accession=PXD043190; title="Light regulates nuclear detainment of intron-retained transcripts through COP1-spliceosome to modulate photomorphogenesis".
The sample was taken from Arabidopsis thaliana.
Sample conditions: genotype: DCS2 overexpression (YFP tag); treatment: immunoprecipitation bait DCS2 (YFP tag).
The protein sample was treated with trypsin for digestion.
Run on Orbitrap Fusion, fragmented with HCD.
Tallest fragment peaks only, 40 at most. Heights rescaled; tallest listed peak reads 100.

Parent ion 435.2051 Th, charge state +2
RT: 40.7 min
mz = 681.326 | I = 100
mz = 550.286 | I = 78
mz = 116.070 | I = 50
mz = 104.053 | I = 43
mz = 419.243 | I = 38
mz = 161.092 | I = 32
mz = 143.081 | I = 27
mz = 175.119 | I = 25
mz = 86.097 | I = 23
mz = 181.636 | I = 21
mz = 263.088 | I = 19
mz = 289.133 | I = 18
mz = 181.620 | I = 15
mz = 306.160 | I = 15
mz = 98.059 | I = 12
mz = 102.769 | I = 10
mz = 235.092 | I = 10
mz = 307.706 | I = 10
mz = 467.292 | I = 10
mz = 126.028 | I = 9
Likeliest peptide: STMMIMR, confident
Molecular formula: C34H64N10O10S3
Intensity explained: 71%
Order not shown by the fragments: S1-T2
Peak annotations:
mz = 681.326 | I = 100 | ion = y5
mz = 550.286 | I = 78 | ion = y4
mz = 116.070 | I = 50 | ion = none
mz = 104.053 | I = 43 | ion = imm M
mz = 419.243 | I = 38 | ion = y3
mz = 161.092 | I = 32 | ion = a2
mz = 143.081 | I = 27 | ion = none
mz = 175.119 | I = 25 | ion = y1
mz = 86.097 | I = 23 | ion = imm L/I
mz = 181.636 | I = 21 | ion = none
mz = 263.088 | I = 19 | ion = internal-MM
mz = 289.133 | I = 18 | ion = y2-NH3
mz = 181.620 | I = 15 | ion = none
mz = 306.160 | I = 15 | ion = y2
mz = 98.059 | I = 12 | ion = none
mz = 102.769 | I = 10 | ion = none
mz = 235.092 | I = 10 | ion = internal-MM-CO
mz = 307.706 | I = 10 | ion = none
mz = 467.292 | I = 10 | ion = none
mz = 126.028 | I = 9 | ion = none